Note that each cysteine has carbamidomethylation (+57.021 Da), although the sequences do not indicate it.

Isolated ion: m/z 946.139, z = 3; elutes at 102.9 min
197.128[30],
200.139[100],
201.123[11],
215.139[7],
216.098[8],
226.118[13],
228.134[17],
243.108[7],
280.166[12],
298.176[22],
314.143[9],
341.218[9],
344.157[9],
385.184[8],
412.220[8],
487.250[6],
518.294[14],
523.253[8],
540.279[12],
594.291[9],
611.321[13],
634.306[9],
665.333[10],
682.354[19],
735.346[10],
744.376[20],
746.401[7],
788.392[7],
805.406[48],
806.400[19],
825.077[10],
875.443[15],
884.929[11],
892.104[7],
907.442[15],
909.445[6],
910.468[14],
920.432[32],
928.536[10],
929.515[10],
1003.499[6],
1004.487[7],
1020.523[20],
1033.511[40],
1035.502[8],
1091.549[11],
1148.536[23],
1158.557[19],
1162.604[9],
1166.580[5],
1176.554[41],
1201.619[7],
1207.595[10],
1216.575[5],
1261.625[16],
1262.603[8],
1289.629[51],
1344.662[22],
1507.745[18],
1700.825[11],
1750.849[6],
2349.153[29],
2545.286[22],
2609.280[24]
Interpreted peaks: 518.29 y(4), 805.41 y(7), 920.43 y(8), 1033.51 y(9), 1148.54 y(10), 1261.63 y(11), 1035.50 y(18)++, 2609.28 y(23), 228.13 b(2), 788.39 b(14)++, 1344.66 y(12)-CH4SO, 1750.85 y(15)-CH4SO, 1003.50 y(18)-CH4SO++, 2349.15 y(21)-CH4SO, 2545.29 y(23)-CH4SO, 200.14 a(2), 280.17 int. PVT-H2O, 298.18 int. PVT, 314.14 int. NQA, 344.16 int. TNQ, 385.18 int. NQAA, 412.22 int. PVTN, 540.28 int. PVTNQ
Best match: NIPVTNQAAIDKYM(+15.99)IDLDGTENKEK 90%
Formula: C121H198N32O44S
Intensity explained: 48%
Cleavages seen: 8 of 24
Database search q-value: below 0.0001
Precursor neutral mass: 2835.395 Da

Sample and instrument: The sample originates from Schistosoma mansoni. Sample conditions: material: male posterior third (back end); time: adult, 45 days after mouse infection; sex: male. The proteins underwent trypsin digestion.